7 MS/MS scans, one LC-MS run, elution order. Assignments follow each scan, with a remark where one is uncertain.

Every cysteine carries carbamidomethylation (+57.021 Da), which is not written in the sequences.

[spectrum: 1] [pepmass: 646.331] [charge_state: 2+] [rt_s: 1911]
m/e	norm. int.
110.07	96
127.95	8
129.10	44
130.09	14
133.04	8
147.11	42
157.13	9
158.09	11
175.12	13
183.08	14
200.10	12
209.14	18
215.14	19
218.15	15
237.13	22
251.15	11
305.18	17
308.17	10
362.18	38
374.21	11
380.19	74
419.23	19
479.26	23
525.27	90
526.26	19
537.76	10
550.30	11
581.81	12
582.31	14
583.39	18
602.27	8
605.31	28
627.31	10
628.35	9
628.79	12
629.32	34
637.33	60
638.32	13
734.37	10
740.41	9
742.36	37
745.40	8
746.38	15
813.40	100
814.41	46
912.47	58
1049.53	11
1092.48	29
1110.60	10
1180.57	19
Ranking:
  ELHVAHWNSAK	very high
Calculated mass: 1290.6469 Da
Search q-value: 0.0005
Peak labels:
813.40: y7
110.07: Imm-H
525.27: y9(2+)
380.19: b3
637.33: precursor-18(2+)
912.47: y8
129.10: y1-18
147.11: y1
362.18: b3-18
742.36: y6
605.31: y5
479.26: b4
237.13: internal-HV
215.14: a2
419.23: y4
209.14: internal-HV-28
305.18: y3
218.15: y2
130.09: y1-17
582.31: y10(2+) isotope
581.81: y10(2+)
251.15: internal-LH
550.30: b5
1049.53: y9
537.76: b9(2+)
308.17: internal-HVA

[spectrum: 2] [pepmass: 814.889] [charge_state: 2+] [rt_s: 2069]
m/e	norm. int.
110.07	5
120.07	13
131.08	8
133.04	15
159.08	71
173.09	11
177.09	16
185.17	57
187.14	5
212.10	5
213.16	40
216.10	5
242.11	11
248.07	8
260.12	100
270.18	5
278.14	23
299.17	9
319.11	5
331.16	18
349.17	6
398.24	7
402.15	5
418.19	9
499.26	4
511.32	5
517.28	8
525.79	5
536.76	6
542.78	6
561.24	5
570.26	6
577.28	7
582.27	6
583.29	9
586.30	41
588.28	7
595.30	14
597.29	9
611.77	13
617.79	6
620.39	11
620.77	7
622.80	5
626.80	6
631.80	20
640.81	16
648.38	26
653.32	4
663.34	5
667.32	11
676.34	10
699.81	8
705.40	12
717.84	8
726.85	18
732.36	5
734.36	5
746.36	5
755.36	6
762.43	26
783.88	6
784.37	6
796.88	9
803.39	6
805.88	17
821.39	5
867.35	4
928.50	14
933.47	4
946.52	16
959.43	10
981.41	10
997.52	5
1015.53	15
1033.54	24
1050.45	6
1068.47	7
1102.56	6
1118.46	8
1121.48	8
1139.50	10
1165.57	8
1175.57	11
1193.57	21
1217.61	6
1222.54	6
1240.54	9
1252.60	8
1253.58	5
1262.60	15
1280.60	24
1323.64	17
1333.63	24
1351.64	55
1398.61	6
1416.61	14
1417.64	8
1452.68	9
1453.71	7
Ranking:
  VLGQLHGGPSSCSATGT	very high
Calculated mass: 1627.7624 Da
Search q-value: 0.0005
Peak labels:
260.12: y3-18
159.08: y2-18
185.17: a2
1351.64: b14
213.16: b2
648.38: b6
762.43: b8
1280.60: b13
1333.63: b14-18
1033.54: b11
278.14: y3
1193.57: b12
631.80: b13-18(2+)
331.16: y4-18
726.85: b15(2+)
805.88: precursor-18(2+)
1323.64: a14
177.09: y2
946.52: b10
640.81: b13(2+)
1262.60: b13-18
133.04: Imm-C(cam)
1015.53: b11-18
1416.61: y15
928.50: b10-18
120.07: y1
705.40: b7
1175.57: b12-18
620.39: a6
242.11: internal-GPS
667.32: b14-18(2+)
173.09: internal-AT
676.34: b14(2+)
981.41: y11
299.17: internal-LGQ
1452.68: b15
418.19: y5-18
597.29: b12(2+)
699.81: y15-18(2+)
717.84: b15-18(2+)
1118.46: y12
517.28: b11(2+)
248.07: internal-SC
1165.57: a12
588.28: b12-18(2+)
398.24: b4
755.36: b16(2+)
349.17: y4
1398.61: y15-18
511.32: b5
746.36: b16-18(2+)
319.11: internal-CSA
110.07: Imm-H
270.18: b3
212.10: internal-GGP
867.35: y9

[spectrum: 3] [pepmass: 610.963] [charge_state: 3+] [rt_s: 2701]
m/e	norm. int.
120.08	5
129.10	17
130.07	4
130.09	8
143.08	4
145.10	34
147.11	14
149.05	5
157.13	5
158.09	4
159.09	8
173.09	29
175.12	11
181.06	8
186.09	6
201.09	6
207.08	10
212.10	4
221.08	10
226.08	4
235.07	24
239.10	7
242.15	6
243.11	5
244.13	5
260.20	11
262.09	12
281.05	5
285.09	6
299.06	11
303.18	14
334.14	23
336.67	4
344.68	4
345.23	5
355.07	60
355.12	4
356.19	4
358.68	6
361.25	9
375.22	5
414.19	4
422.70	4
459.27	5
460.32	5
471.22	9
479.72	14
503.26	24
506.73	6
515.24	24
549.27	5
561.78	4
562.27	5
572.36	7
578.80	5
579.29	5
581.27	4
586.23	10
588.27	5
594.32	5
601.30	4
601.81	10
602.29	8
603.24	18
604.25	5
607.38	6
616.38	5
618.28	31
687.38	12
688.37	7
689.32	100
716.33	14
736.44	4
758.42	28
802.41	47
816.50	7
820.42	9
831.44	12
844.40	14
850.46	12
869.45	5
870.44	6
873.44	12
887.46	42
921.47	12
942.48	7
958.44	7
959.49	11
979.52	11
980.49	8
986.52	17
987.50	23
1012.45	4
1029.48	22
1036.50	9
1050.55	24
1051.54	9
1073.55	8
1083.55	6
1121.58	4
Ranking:
  KQ[+0.9840]CANLQNAIADAEQR	low
  KQCAN[+0.9840]LQNAIADAEQR	low
These differ only in where the modification sits.
Peak labels (first sequence):
689.32: y6
802.41: y7
618.28: y5
515.24: b9(2+)
503.26: y4
1029.48: b9
303.18: y2
479.72: b8(2+)
844.40: b7
873.44: y8
175.12: y1
586.23: b5-17
471.22: b8-17(2+)
958.44: b8
506.73: b9-17(2+)
358.68: b6(2+)
549.27: y10-18(2+)
158.09: y1-17
356.19: internal-NLQ
1012.45: b9-17
422.70: b7(2+)
414.19: b7-17(2+)

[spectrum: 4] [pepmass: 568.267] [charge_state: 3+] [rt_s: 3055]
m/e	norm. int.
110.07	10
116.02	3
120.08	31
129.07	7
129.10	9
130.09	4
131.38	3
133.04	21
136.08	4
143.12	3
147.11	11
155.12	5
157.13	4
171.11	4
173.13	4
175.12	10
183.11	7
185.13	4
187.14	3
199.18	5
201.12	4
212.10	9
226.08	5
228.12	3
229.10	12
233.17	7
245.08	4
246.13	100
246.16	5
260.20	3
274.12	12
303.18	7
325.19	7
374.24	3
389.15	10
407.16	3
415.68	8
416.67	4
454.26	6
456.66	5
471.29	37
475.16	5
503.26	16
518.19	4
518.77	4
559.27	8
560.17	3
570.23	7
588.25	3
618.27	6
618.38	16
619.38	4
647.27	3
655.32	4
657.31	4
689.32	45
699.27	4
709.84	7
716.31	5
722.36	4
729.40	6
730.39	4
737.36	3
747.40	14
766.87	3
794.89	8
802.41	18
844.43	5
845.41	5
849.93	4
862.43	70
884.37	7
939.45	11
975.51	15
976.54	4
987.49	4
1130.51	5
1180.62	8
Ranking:
  QCAN[+0.9840]LQNAIADAEQR	high
Calculated mass: 1701.7740 Da
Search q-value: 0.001
Peak labels:
689.32: y6
133.04: Imm-C(cam)
802.41: y7
503.26: y4
175.12: y1
884.37: b8-17
303.18: y2
570.23: b5-18
716.31: b6
475.16: b4
699.27: b6-17
987.49: y9
588.25: b5

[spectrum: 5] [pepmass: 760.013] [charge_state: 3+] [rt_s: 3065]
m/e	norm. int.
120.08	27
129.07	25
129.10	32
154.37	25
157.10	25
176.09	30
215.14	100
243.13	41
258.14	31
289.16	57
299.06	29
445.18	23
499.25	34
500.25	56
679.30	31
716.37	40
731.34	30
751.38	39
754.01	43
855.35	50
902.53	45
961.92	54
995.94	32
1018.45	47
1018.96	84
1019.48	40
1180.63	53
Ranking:
  EIINVGHSFHVNFEDNDNR + a sodium ion in place of a proton (+21.982 Da) (site open)	low
Peak labels:
215.14: a2
1018.96: y17(2+) isotope
289.16: y2
961.92: y16(2+)
855.35: y14(2+)
1018.45: y17(2+)
754.01: precursor-18(3+)
243.13: b2
499.25: b9(2+)
129.10: internal-VG-28
120.08: Imm-F
157.10: internal-VG

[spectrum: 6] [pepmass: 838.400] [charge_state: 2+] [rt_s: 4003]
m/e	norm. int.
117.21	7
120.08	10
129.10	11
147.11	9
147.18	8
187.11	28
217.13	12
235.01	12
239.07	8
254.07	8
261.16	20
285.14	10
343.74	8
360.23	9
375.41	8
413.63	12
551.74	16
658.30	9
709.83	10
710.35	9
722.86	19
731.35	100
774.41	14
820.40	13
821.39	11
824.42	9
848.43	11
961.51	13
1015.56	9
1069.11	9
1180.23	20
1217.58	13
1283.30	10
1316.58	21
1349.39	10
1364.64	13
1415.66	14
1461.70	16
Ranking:
  DVPFGFQTVTSDVNK with a sodium ion in place of a proton (+21.982 Da); the site is not settled	low
Peak labels:
731.35: y13(2+)
187.11: a2
1316.58: b12
261.16: y2
1461.70: y13
1217.58: y11
1364.64: y12
129.10: y1-18
120.08: Imm-F
360.23: y3
147.11: y1

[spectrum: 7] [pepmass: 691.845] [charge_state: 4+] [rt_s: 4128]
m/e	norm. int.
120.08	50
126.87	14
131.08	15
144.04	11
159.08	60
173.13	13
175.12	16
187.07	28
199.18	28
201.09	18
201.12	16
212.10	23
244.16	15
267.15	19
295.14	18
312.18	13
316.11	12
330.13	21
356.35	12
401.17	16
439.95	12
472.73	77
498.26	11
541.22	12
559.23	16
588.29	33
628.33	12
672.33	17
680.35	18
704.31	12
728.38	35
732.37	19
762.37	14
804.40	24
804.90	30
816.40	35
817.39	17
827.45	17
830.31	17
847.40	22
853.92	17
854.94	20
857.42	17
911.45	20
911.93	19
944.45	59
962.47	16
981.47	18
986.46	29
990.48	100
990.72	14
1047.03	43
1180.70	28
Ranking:
  ASAEEAIIGTDVLQDHNAILDFEHR	high
Calculated mass: 2763.3464 Da
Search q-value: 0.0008
Peak labels:
990.48: y17(2+)
159.08: b2
120.08: Imm-F
1047.03: y18(2+)
816.40: y6
588.29: y4
804.90: y13(2+) isotope
804.40: y13(2+)
212.10: b3-18
330.13: internal-AEE
911.45: y15(2+)
201.09: internal-AE
981.47: y17-18(2+)
672.33: b7
817.39: b16-17(2+)
853.92: y14(2+)
175.12: y1
559.23: b6
131.08: a2
312.18: y2
541.22: b6-18

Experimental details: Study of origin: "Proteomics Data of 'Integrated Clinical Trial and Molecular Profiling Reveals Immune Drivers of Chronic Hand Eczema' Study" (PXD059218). The sample material stems from Homo sapiens. Sample conditions: material: skin. Digestion was done with trypsin. Note that the data were acquired on Orbitrap Exploris 480 with HCD fragmentation.